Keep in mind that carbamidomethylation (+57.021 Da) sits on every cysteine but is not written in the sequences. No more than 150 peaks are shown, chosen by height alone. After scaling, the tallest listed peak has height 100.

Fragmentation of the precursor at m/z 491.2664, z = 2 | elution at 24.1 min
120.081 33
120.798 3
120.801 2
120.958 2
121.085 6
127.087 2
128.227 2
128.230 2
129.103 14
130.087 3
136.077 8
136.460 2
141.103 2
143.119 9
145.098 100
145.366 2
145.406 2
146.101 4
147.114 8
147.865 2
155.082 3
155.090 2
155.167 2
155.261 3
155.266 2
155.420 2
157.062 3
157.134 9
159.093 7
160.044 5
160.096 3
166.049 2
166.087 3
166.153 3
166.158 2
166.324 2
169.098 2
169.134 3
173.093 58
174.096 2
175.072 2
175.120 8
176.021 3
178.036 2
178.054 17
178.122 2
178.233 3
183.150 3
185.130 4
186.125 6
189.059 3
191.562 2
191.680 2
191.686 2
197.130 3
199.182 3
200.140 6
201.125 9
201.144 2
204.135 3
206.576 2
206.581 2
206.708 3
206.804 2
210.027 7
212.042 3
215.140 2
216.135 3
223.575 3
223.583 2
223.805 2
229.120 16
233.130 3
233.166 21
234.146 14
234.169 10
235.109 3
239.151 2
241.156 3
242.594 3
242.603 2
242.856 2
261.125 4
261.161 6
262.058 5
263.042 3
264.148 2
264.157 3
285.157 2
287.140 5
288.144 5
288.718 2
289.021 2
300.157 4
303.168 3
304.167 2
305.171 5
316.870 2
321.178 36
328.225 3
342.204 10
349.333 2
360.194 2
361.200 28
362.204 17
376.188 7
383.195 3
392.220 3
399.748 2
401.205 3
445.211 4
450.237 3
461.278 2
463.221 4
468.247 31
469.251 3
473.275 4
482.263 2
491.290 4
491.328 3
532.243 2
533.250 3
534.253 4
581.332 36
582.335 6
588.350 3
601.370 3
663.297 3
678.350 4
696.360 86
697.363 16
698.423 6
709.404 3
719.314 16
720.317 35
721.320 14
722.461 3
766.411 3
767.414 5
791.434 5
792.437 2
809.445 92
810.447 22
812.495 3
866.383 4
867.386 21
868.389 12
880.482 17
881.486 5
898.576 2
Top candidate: TAIDLFSSK (prob. 99%)
Elemental formula: C44H72N10O15
Precursor mass error: +0.4 ppm
Bond coverage: 8 of 8
Protein: Uncharacterized protein (KsCSTR_24740, Q1Q410)
Protein positions: 117-125
Order not shown by the fragments: none
Interpreted peaks: y1 at 147.114, y2 at 234.146, y3 at 321.178, y4 at 468.247, y5 at 581.332, y6 at 696.360, y7 at 809.445, y8 at 880.482, b2 at 173.093, b4 at 401.205, y1-H2O at 129.103, y1-NH3 at 130.087, y2-H2O at 216.135, y3-H2O at 303.168, y4-H2O at 450.237, y6-H2O at 678.350, y7-H2O at 791.434, b2-H2O at 155.082, b4-H2O at 383.195, a2 at 145.098, prec-H2O²⁺ at 482.263, SS-H2O internal at 157.062, AI-CO internal at 157.134, SS internal at 175.072, AI internal at 185.130, ID-CO internal at 201.125, ID internal at 229.120, LF-CO internal at 233.166, FS internal at 235.109, LF internal at 261.161, AID internal at 300.157, IDL internal at 342.204, DLF internal at 376.188, DLFS internal at 463.221, imm(F) at 120.081, a2+i at 146.101, b2+i at 174.096, y4+i at 469.251, y5+i at 582.335, y6+i at 697.363, y7-H2O+i at 792.437, y7+i at 810.447, y8+i at 881.486

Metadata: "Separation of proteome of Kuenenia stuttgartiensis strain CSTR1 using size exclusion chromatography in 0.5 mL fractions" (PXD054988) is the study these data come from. The analysed material came from Candidatus Kuenenia stuttgartensis. Sample details: run type: fraction series; strain: CSTR1; material: cell extract; extract: size exclusion fraction F3 (0.5 mL); fraction: F3. The proteins were cleaved with trypsin. These are HCD spectra acquired on Orbitrap Fusion.